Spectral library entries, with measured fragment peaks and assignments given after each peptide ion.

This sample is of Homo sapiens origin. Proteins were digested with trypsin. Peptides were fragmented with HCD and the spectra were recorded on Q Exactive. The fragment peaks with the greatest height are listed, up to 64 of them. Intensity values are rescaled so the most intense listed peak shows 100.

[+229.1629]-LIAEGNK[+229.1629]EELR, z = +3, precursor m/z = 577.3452
#1 101.071(4.7)
#2 102.055(12.9) = Imm-E
#3 104.053(4.6)
#4 110.072(21.1)
#5 112.087(7.3) = Imm-R-NH3
#6 115.087(5.1)
#7 116.071(7.2)
#8 120.081(7.5)
#9 133.043(4.4)
#10 136.076(14.5)
#11 156.113(3.9)
#12 157.133(3.3)
#13 158.092(13.2) = y1-NH3
#14 158.130(3.2)
#15 158.136(3.9)
#16 173.149(7.2)
#17 175.119(51.6) = y1
#18 175.156(3.8)
#19 176.160(7.0)
#20 186.153(6.5)
#21 188.160(8.3)
#22 213.087(3.2)
#23 229.166(3.2)
#24 230.170(100.0) = cleaved tag
#25 248.181(6.6)
#26 271.176(5.7) = y2-NH3
#27 273.212(4.5)
#28 276.166(6.8)
#29 285.009(3.1)
#30 287.192(4.4)
#31 288.203(42.6) = y2
#32 301.207(6.1)
#33 315.259(13.7) = a1
#34 331.218(11.0)
#35 343.254(28.1) = b1
#36 355.070(4.9)
#37 376.275(24.8)
#38 400.276(4.9)
#39 416.234(4.3)
#40 417.245(6.0) = y3
#41 433.296(3.3)
#42 444.302(13.8)
#43 456.338(14.6) = b2
#44 477.323(4.9)
#45 495.793(9.7)
#46 504.334(4.4)
#47 527.375(11.1) = b3
#48 528.335(9.0)
#49 537.809(7.6) = y7++
#50 550.798(4.2)
#51 592.874(4.7) = b7++
#52 637.848(5.2) = y9++
#53 643.398(3.7)
#54 656.418(7.2) = b4
#55 657.393(9.2) = b8++
#56 675.388(6.7)
#57 694.389(8.8) = y10++
#58 707.919(6.5)
#59 721.916(13.8) = b9++
#60 750.933(3.7)
#61 778.442(5.0)
#62 786.453(6.3)
#63 786.950(18.9)
#64 1415.767(4.9)
Conf.: confident

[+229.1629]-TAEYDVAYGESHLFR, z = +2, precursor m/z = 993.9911
#1 110.071(90.2) = Imm-H
#2 112.087(6.8) = Imm-R-NH3
#3 116.071(5.1)
#4 120.081(18.1) = Imm-F
#5 136.076(42.7) = Imm-Y
#6 158.092(9.4) = y1-NH3
#7 171.076(9.5)
#8 173.149(17.0)
#9 175.119(53.1) = y1
#10 175.156(8.7)
#11 179.093(5.4)
#12 186.153(9.0)
#13 188.159(11.4)
#14 197.103(8.9) = int SH-CO
#15 211.108(7.9)
#16 223.155(8.1) = int HL-CO
#17 225.098(14.7) = int SH
#18 230.170(100.0) = cleaved tag
#19 235.107(6.4) = int AY
#20 251.150(11.7) = int HL
#21 259.197(5.2)
#22 268.129(17.5)
#23 287.191(17.8)
#24 303.223(28.8) = a1
#25 322.187(12.2) = y2
#26 331.217(45.7) = b1
#27 338.181(14.4) = int SHL
#28 339.697(5.7)
#29 374.259(11.1) = a2
#30 402.254(29.8) = b2
#31 417.723(5.4)
#32 435.270(7.2) = y3
#33 438.198(5.2)
#34 446.234(15.2)
#35 485.250(18.2) = int SHLF
#36 490.251(6.1)
#37 503.302(20.5) = a3
#38 530.277(5.7)
#39 531.297(43.3) = b3
#40 535.250(8.7)
#41 558.790(16.5)
#42 572.330(7.5) = y4
#43 657.298(14.8)
#44 659.361(25.1) = y5
#45 666.365(7.5) = a4
#46 692.350(18.3)
#47 694.360(11.0) = b4
#48 706.383(6.3)
#49 772.323(5.4)
#50 809.386(69.0) = b5
#51 825.912(8.7)
#52 845.424(10.0) = y7
#53 908.456(18.1) = b6
#54 979.492(23.2) = b7
#55 1008.489(10.5) = y8
#56 1079.526(11.7) = y9
#57 1116.567(5.6)
#58 1142.559(6.9) = b8
#59 1178.594(24.8) = y10
#60 1293.622(6.4) = y11
#61 1415.650(7.1) = b11
#62 1456.678(7.7) = y12
#63 1656.775(5.2) = y14
#64 1829.847(8.2)
Conf.: confident

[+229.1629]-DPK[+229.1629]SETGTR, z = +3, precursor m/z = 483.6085
#1 110.072(9.8)
#2 112.087(13.6) = Imm-R-NH3
#3 113.071(4.7)
#4 115.087(8.2)
#5 116.071(11.6)
#6 155.126(4.8)
#7 156.123(4.9)
#8 158.092(18.9) = y1-NH3
#9 158.136(4.3)
#10 173.149(13.3)
#11 175.119(57.4) = y1
#12 175.156(5.1)
#13 176.160(7.1)
#14 186.153(9.2)
#15 188.160(9.7)
#16 230.170(100.0) = cleaved tag
#17 248.180(10.3)
#18 259.139(4.1) = y2-NH3
#19 273.212(35.6)
#20 301.207(4.3)
#21 333.189(4.4) = y3
#22 345.197(93.1) = b1
#23 376.275(20.3)
#24 386.259(7.9)
#25 400.257(8.7) = b3++
#26 430.248(5.2)
#27 433.297(5.2)
#28 434.235(20.0) = y4
#29 443.772(7.3) = b4++
#30 460.784(4.4)
#31 477.604(6.6) = prec-H2O+++
#32 494.297(8.7)
#33 508.295(15.7) = b5++
#34 530.801(6.5)
#35 534.344(4.6)
#36 543.810(5.4) = y8-H2O++
#37 544.819(5.7)
#38 549.813(4.2) = b6-H2O++
#39 551.320(8.1)
#40 552.814(96.1) = y8++
#41 558.820(4.3) = b6++
#42 584.324(3.8)
#43 587.330(6.6) = b7++
#44 592.258(8.9)
#45 623.855(4.8)
#46 637.335(4.0)
#47 637.849(5.6) = b8++
#48 638.841(6.9)
#49 644.863(4.1)
#50 645.863(5.1)
#51 646.343(24.1)
#52 647.350(29.5)
#53 650.311(4.5) = y6
#54 671.391(3.9) = int PK[+229.1629]SE
#55 735.424(7.2)
#56 806.464(10.3)
#57 807.463(24.9)
#58 809.404(5.4)
#59 810.405(14.6)
#60 812.410(10.3)
#61 932.479(4.4)
#62 947.493(14.8)
#63 949.507(13.7)
#64 950.502(15.1)
Conf.: confident

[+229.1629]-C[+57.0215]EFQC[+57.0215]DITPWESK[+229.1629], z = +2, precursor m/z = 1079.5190
#1 107.967(7.5)
#2 110.071(6.2)
#3 120.081(5.2) = Imm-F
#4 123.941(3.8)
#5 133.043(2.8) = Imm-C(cam)
#6 136.076(6.3)
#7 138.055(35.9)
#8 144.065(4.0)
#9 155.081(2.7)
#10 159.091(3.3) = Imm-W
#11 168.065(8.1)
#12 171.076(2.7)
#13 173.149(9.1)
#14 175.119(7.9)
#15 175.156(5.1)
#16 176.159(6.4)
#17 186.076(6.3)
#18 186.153(6.4)
#19 188.159(9.7)
#20 204.086(14.1)
#21 229.166(3.7)
#22 230.170(100.0) = cleaved tag
#23 248.180(3.8)
#24 256.143(4.4) = int PW-CO
#25 274.091(3.4)
#26 276.064(3.6) = int C[+57.0215]D
#27 284.139(7.2) = int PW
#28 317.202(3.3)
#29 331.217(3.7)
#30 359.212(9.1)
#31 362.205(17.9) = a1
#32 376.275(28.4) = y1
#33 390.200(23.7) = b1
#34 445.296(3.1) = y2-H2O
#35 450.255(3.4)
#36 463.307(45.1) = y2
#37 472.295(3.4)
#38 491.248(18.2) = a2
#39 519.243(31.8) = b2
#40 521.327(3.1)
#41 549.322(8.4)
#42 574.339(3.2) = y3-H2O
#43 592.349(18.1) = y3
#44 638.317(9.6) = a3
#45 648.391(6.4)
#46 666.311(17.6) = b3
#47 683.337(3.8)
#48 719.424(6.9)
#49 766.372(6.6) = a4
#50 778.430(5.3) = y4
#51 794.370(12.6) = b4
#52 857.473(2.8) = y5-H2O
#53 875.481(42.3) = y5
#54 926.401(3.4) = a5
#55 954.399(3.9) = b5
#56 976.529(9.2) = y6
#57 1069.426(38.1) = b6
#58 1071.011(3.0) = prec-NH3++
#59 1089.615(7.2) = y7
#60 1182.512(9.5) = b7
#61 1239.545(3.9)
#62 1255.558(3.6) = a8
#63 1265.542(3.1) = b8-H2O
#64 1283.554(7.3) = b8
Conf.: confident

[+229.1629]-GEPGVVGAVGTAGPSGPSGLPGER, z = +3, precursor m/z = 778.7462
#1 110.072(6.0)
#2 115.087(8.7)
#3 136.076(15.2)
#4 155.081(13.5) = int PG
#5 157.097(21.3) = int GV
#6 167.081(5.4) = int PS-H2O
#7 173.149(7.3)
#8 175.119(21.6) = y1
#9 176.160(6.5)
#10 184.108(5.7)
#11 185.092(7.3) = int PS
#12 186.153(5.8)
#13 188.160(7.7)
#14 224.103(11.4) = int GPS-H2O
#15 226.118(27.7) = int AGP
#16 228.134(9.6) = int VGA
#17 230.170(100.0) = cleaved tag
#18 240.134(9.1)
#19 242.113(10.9) = int GPS
#20 284.124(5.2) = int EPG
#21 325.187(10.6) = int GLPG
#22 331.218(34.1)
#23 335.192(14.4)
#24 343.254(5.0)
#25 359.213(45.0)
#26 376.276(19.0)
#27 384.726(24.8)
#28 388.239(6.8) = a2
#29 413.237(48.5)
#30 416.234(31.6) = b2
#31 441.209(15.2) = y4-NH3
#32 448.755(10.6)
#33 458.235(48.8) = y4
#34 477.323(5.5)
#35 505.318(4.9)
#36 570.309(30.8) = b4
#37 584.324(10.7)
#38 590.407(4.9)
#39 627.848(6.4)
#40 628.343(11.9) = y6
#41 636.361(11.4)
#42 641.382(21.0) = a5
#43 651.366(6.9) = b5-H2O
#44 669.376(78.8) = b5
#45 683.392(8.1)
#46 715.372(5.7) = y7
#47 745.433(5.1)
#48 768.445(20.3) = b6
#49 812.426(17.7) = y8
#50 825.466(30.6) = b7
#51 828.539(9.0)
#52 868.509(7.8) = a8
#53 869.445(15.2) = y9
#54 896.503(39.7) = b8
#55 947.504(5.5)
#56 956.479(11.3) = y10
#57 987.049(8.6)
#58 987.549(14.1)
#59 995.573(7.3) = b9
#60 1053.529(19.2) = y11
#61 1088.089(6.0)
#62 1110.553(24.5) = y12
#63 1181.589(5.7) = y13
#64 1271.714(6.9)
Conf.: confident

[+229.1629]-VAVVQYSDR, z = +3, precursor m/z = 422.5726
#1 101.071(17.8) = Imm-Q
#2 107.049(1.4)
#3 110.071(6.9)
#4 112.087(5.2) = Imm-R-NH3
#5 113.071(2.2)
#6 115.087(4.0)
#7 116.071(6.0)
#8 117.102(3.0)
#9 119.049(2.3)
#10 136.075(32.3) = Imm-Y
#11 157.061(2.4)
#12 157.108(1.4) = y1-H2O
#13 158.056(4.2)
#14 158.092(14.6) = y1-NH3
#15 173.149(1.4)
#16 175.071(2.3) = int SD-CO
#17 175.119(49.5) = y1
#18 202.086(1.8)
#19 203.066(4.2) = int SD
#20 212.103(1.9)
#21 223.107(2.4) = int YS-CO
#22 228.134(2.5) = int VQ
#23 230.170(19.8) = cleaved tag
#24 246.123(5.8)
#25 247.107(11.3)
#26 248.180(2.3)
#27 251.102(1.5) = int YS
#28 255.108(2.5)
#29 264.134(3.0)
#30 273.119(8.1) = y2-NH3
#31 274.118(2.9)
#32 275.102(2.2)
#33 290.145(4.6) = y2
#34 301.243(13.0) = a1
#35 325.648(3.6) = y5-H2O++
#36 328.254(2.8)
#37 329.238(35.6) = b1
#38 342.140(3.0)
#39 345.196(8.6)
#40 359.167(1.3) = y3-H2O
#41 360.151(6.4) = y3-NH3
#42 372.280(10.2) = a2
#43 376.275(1.3)
#44 377.177(18.7) = y3
#45 399.270(3.5)
#46 400.275(100.0) = b2
#47 459.239(12.9)
#48 471.348(15.6) = a3
#49 476.176(1.6)
#50 498.337(2.5)
#51 499.343(73.7) = b3
#52 522.230(2.0) = y4-H2O
#53 523.211(2.1) = y4-NH3
#54 530.313(4.6)
#55 540.240(21.8) = y4
#56 558.307(10.1)
#57 570.416(2.0) = a4
#58 598.411(10.1) = b4
#59 650.288(3.5) = y5-H2O
#60 651.271(12.8) = y5-NH3
#61 657.375(1.6)
#62 668.298(8.2) = y5
#63 726.397(4.4)
#64 767.367(1.3) = y6
Conf.: confident